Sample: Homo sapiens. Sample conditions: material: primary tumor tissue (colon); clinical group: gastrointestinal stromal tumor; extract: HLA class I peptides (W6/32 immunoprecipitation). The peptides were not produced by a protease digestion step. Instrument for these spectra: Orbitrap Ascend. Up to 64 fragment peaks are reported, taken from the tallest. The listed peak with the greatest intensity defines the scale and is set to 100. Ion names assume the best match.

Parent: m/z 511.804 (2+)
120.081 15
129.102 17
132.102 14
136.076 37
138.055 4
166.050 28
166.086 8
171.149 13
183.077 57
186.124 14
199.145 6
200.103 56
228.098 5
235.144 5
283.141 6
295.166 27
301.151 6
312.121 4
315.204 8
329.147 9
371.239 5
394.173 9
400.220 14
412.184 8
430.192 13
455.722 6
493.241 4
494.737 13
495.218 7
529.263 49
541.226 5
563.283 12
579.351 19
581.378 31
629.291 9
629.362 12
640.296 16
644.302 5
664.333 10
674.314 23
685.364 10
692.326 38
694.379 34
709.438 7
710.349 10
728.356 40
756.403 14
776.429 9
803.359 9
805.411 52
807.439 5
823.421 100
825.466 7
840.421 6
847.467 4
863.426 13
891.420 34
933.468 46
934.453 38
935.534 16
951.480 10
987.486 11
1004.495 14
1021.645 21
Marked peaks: {"171.15": "a2", "199.15": "b2", "371.24": "y3", "581.38": "y5", "709.44": "y6", "807.44": "y7-NH3"}
Proposed peptide: VVDQPLPVR (90%)
Modifications: none
Share of listed intensity explained: 6%
Bonds covered: 4 of 8
Protein match: Fatty acid synthase (FASN, P49327)
Protein's organism: Homo sapiens
Residues whose order the peaks leave open: P5-L6, P7-R9
Likely interfering peptide: AQEDGKVYI, 2+, precursor 511.76. Ions: y1 132.10, b2 200.10, y2 295.17, b3 329.15, y5 579.35, b6 629.29, y6 694.38, b7 728.36, y7 823.42, b8 891.42, y8 951.48